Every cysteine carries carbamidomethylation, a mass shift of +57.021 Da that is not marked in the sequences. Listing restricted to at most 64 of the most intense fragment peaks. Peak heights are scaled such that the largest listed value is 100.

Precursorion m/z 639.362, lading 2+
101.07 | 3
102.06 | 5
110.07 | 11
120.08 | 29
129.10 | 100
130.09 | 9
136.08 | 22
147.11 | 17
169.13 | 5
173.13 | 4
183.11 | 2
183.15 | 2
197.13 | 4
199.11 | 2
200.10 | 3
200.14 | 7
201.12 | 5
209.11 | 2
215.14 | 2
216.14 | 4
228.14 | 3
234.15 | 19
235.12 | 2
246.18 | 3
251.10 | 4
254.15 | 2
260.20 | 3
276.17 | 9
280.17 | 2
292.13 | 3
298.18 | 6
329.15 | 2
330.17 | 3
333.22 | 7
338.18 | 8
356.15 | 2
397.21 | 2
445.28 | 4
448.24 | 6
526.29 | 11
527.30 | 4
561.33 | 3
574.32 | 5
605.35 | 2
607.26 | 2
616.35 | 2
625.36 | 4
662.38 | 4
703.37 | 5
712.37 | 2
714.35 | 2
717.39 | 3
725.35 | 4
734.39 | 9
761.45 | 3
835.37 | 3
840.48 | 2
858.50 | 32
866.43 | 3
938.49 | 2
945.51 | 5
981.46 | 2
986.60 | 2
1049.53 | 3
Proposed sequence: SGFKPVTIDVSK, probability 0.99
Mods: none
Chemical formula: C58H96N14O18
Monoisotopic mass: 1276.7027 Da
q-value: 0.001
Protein: ATP synthase subunit d, mitochondrial (ATP7, Q59PV8)
Location: 78-89
Species: Candida albicans
Observed mass: 1276.709 Da
Cleavage: one end was not made by the enzyme
Marked peaks:
101.07 | 3 <?>
102.06 | 5 <?>
110.07 | 11 <?>
120.08 | 29 <imm(F)>
129.10 | 100 <y1-H2O>
130.09 | 9 <y1-NH3>
136.08 | 22 <?>
147.11 | 17 <y1>
169.13 | 5 <?>
173.13 | 4 <?>
183.11 | 2 <?>
183.15 | 2 <?>
197.13 | 4 <?>
199.11 | 2 <?>
200.10 | 3 <?>
200.14 | 7 <?>
201.12 | 5 <?>
209.11 | 2 <?>
215.14 | 2 <?>
216.14 | 4 <y2-H2O>
228.14 | 3 <?>
234.15 | 19 <y2>
235.12 | 2 <?>
246.18 | 3 <?>
251.10 | 4 <?>
254.15 | 2 <?>
260.20 | 3 <?>
276.17 | 9 <?>
280.17 | 2 <PVT-H2O internal>
292.13 | 3 <b3>
298.18 | 6 <PVT internal>
329.15 | 2 <?>
330.17 | 3 <TID internal>
333.22 | 7 <y3>
338.18 | 8 <?>
356.15 | 2 <?>
397.21 | 2 <?>
445.28 | 4 <?>
448.24 | 6 <y4>
526.29 | 11 <PVTID internal>
527.30 | 4 <?>
561.33 | 3 <y5>
574.32 | 5 <?>
605.35 | 2 <?>
607.26 | 2 <?>
616.35 | 2 <b6>
625.36 | 4 <PVTIDV internal>
662.38 | 4 <y6>
703.37 | 5 <?>
712.37 | 2 <?>
714.35 | 2 <?>
717.39 | 3 <b7>
725.35 | 4 <?>
734.39 | 9 <?>
761.45 | 3 <y7>
835.37 | 3 <?>
840.48 | 2 <y8-H2O>
858.50 | 32 <y8>
866.43 | 3 <?>
938.49 | 2 <?>
945.51 | 5 <b9>
981.46 | 2 <?>
986.60 | 2 <y9>
1049.53 | 3 <?>

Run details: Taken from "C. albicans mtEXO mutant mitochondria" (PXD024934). Sample organism: Candida albicans. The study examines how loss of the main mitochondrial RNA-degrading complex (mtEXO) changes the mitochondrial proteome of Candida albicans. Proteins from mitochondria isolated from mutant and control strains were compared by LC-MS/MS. Sample details: material: isolated mitochondria; extract: FASP trypsin digest. Protease: trypsin. The peptide ions were fragmented by HCD; the mass spectrometer was LTQ Orbitrap Elite.